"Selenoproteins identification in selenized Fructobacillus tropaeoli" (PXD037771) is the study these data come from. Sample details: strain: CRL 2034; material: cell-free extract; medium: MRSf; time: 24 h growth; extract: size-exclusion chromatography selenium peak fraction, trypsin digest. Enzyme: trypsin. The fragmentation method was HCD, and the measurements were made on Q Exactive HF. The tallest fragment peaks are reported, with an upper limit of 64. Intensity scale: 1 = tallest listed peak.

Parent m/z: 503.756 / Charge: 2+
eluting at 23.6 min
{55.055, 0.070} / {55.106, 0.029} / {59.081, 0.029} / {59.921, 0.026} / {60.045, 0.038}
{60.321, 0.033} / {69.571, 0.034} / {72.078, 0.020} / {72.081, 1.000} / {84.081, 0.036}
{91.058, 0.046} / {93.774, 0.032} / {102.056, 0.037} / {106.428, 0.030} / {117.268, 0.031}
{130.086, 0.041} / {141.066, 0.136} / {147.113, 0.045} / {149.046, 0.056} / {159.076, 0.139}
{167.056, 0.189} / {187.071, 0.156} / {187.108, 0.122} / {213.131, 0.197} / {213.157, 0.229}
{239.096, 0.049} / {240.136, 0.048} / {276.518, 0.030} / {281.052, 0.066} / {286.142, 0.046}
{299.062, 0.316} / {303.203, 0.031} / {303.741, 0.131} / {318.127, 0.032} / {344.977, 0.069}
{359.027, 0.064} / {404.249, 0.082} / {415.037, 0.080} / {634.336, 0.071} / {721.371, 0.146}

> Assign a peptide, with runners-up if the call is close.
ADVSTETGVK
Confidence in the match: 0.99

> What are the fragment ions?
ion	m/z
y1	147.113
y3	303.203
y4	404.249
y6	634.336
y7	721.371
b2	187.071
b3	286.142
y1-NH3	130.086
a2	159.076
internal VS	187.108
imm S	60.045
imm V	72.081
imm K-NH3	84.081
imm E	102.056